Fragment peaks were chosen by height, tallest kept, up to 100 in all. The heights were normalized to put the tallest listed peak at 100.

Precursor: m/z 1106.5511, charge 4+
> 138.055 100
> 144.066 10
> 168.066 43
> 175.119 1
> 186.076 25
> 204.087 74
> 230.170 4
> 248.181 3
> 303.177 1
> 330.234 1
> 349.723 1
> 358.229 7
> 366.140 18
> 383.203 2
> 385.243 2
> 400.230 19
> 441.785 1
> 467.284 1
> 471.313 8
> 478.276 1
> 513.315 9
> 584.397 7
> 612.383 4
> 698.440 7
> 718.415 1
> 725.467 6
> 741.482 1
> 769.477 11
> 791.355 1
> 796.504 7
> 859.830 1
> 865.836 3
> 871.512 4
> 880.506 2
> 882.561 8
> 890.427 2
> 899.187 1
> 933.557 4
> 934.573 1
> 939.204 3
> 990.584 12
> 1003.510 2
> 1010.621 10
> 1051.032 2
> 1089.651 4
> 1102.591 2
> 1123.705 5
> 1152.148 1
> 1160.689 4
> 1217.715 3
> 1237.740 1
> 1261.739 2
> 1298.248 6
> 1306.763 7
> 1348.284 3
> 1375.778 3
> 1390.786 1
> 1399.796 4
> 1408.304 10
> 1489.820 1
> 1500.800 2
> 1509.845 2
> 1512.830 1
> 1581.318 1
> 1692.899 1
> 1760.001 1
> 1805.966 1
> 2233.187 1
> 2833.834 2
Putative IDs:
* (+229.16)-QLINALQINNTAVGHALVLPAGR with an N-glycan of about 1810 Da, composition not settled, taking the precursor as the M+1 isotope peak, good
Neutral mass: 4422.175 Da
Interpreted peaks: 138.055 HexNAc fragment | 144.066 HexNAc fragment | 168.066 HexNAc-2H2O | 175.119 y1 | 186.076 HexNAc-H2O | 204.087 HexNAc | 230.170 tag ion | 303.177 y3 | 330.234 a1 | 358.229 b1 | 366.140 HexHexNAc | 383.203 y4-NH3 | 400.230 y4 | 467.284 y9++ | 471.313 b2 | 513.315 y5 | 584.397 b3 | 612.383 y6 | 698.440 b4 | 725.467 y7 | 741.482 a5 | 769.477 b5 | 796.504 y8 | 871.512 Y0+++ | 882.561 b6 | 933.557 y9 | 939.204 Y1+++ | 990.584 y10 | 1010.621 b7 | 1089.651 y11 | 1123.705 b8 | 1160.689 y12 | 1237.740 b9 | 1261.739 y13 | 1306.763 Y0++ | 1375.778 y14 | 1408.304 Y1++ | 1489.820 y15 | 1509.845 Y2++

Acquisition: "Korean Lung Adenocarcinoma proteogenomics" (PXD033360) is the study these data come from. The sample analysed here came from Homo sapiens. Experimental condition: material: lung tissue; clinical group: never-smoker lung adenocarcinoma without EGFR or ALK alteration; extract: tryptic peptides, high-pH reversed-phase fraction, global proteome; fraction: 19. Digestion: trypsin. Recorded with HCD fragmentation (instrument: Q Exactive).